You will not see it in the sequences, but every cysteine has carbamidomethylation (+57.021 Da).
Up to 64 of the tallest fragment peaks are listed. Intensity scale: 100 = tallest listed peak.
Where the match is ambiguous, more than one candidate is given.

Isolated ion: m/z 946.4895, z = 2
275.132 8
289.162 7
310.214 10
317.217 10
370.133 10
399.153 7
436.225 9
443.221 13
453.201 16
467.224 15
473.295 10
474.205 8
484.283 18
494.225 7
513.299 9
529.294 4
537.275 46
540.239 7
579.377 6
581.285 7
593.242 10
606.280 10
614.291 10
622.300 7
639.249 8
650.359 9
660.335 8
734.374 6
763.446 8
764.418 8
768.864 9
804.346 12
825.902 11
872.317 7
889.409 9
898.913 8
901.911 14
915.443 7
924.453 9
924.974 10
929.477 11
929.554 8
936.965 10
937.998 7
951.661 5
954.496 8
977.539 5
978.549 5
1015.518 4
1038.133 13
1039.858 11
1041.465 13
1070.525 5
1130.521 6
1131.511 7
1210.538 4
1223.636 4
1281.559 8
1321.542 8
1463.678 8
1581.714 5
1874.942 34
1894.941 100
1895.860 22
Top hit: LKNQNGMEVDIITFGGR (0.99)
Modifications: none; Mass error: +1.2 ppm; Share of listed intensity explained: 19%; Bond coverage: 9 of 16; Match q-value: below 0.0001; Source protein: Aldose 1-epimerase (SAMN05444388_101827, A0A1M5HE80); Order not shown by the fragments: L1-K2, N5-E8, V9-D10, G15-R17
Assignments:
y(3)	289.162
y(4)	436.225
b(4)	484.283
y(5)	537.275
y(6)	650.359
y(7)	763.446
y(14)^2+	768.864
y(15)^2+	825.902
b(8)	915.443
y(9)	977.539
y(9) isotope	978.549

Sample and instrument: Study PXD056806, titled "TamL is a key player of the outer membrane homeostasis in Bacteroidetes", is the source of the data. Source species: Flavobacterium johnsoniae. The sample: medium: CYE medium. The sample was digested using trypsin. The data come from timsTOF Pro.